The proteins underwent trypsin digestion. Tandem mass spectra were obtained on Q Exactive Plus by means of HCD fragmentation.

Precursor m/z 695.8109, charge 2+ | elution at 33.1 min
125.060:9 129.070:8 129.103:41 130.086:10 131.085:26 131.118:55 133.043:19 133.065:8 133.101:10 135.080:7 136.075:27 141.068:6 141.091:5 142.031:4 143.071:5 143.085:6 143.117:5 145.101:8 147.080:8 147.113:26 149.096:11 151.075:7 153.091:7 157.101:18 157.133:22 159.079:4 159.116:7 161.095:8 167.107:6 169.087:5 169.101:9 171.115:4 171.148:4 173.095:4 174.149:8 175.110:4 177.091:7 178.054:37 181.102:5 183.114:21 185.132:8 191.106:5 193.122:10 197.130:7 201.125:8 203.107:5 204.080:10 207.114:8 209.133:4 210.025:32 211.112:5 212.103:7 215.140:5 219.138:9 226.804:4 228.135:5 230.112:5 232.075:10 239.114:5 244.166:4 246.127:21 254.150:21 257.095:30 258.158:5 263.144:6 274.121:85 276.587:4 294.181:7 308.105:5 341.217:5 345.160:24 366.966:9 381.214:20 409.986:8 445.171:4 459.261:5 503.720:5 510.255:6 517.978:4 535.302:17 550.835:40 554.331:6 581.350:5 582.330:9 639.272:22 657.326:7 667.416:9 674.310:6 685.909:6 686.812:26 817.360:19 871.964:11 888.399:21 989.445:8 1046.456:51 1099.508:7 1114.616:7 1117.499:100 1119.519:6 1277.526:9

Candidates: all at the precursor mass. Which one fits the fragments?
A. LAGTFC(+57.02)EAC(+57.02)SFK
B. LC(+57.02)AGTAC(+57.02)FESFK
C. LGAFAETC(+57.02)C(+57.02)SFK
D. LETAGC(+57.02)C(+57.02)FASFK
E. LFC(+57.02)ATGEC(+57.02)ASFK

Answer: B

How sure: 0.99
Assigned peaks: 129.103 -> y1-H2O; 130.086 -> y1-NH3; 133.043 -> imm C(cam); 147.113 -> y1; 212.103 -> int. AGT-H2O; 230.112 -> int. AGT; 246.127 -> a2; 274.121 -> b2; 294.181 -> y2; 345.160 -> b3; 381.214 -> y3; 510.255 -> y4; 639.272 -> y11 2+; 657.326 -> y5; 686.812 -> prec-H2O 2+; 817.360 -> y6; 888.399 -> y7; 989.445 -> y8; 1046.456 -> y9; 1099.508 -> y10-H2O; 1117.499 -> y10; 1277.526 -> y11